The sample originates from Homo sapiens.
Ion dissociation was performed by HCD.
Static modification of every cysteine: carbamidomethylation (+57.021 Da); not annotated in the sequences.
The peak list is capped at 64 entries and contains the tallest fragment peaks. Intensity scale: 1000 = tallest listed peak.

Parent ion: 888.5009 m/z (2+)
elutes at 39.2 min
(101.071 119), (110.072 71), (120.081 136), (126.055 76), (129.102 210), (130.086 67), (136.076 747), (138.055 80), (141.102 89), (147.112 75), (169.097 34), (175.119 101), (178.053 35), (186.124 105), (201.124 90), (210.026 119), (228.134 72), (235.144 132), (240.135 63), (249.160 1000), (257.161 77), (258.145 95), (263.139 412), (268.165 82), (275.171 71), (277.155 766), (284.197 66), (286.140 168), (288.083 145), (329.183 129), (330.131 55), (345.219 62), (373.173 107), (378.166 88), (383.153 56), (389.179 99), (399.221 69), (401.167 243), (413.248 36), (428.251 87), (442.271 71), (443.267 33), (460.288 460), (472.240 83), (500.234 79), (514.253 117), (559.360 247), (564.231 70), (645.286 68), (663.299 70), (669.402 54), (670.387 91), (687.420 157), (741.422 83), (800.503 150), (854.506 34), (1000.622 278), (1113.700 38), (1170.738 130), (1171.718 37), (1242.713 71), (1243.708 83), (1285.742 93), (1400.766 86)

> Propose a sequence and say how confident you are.
1) IYVDDGLISLQVKQKG, 99%

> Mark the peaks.
249.160 -> a2; 277.155 -> b2; 136.076 -> immonium Y; 460.288 -> y4; 263.139 -> int YV; 1000.622 -> y9; 559.360 -> y5; 401.167 -> int DDGL; 286.140 -> int DGL; 687.420 -> y6; 800.503 -> y7; 288.083 -> int DDG; 235.144 -> int YV-CO; 1170.738 -> y11; 329.183 -> int SLQ; 101.071 -> immonium Q; 186.124 -> y2-H2O; 1285.742 -> y12; 670.387 -> y6-NH3; 201.124 -> int IS; 378.166 -> int YVD; 428.251 -> int SLQV; 1400.766 -> y13; 741.422 -> y14-H2O++; 257.161 -> int KQ; 228.134 -> int QV; 663.299 -> b6; 399.221 -> int DGLI; 645.286 -> b6-H2O; 284.197 -> int GLI; 330.131 -> int VDD; 1113.700 -> y10; 443.267 -> y4-NH3

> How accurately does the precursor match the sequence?
By calculation the m/z is 888.4987, which means an error of +2.4 ppm.

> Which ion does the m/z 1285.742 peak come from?
Ion: y12. m/z: 1285.742. Corresponds to the last 12 residues (DGLISLQVKQKG), charge 1+.

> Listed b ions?
b2 and b6.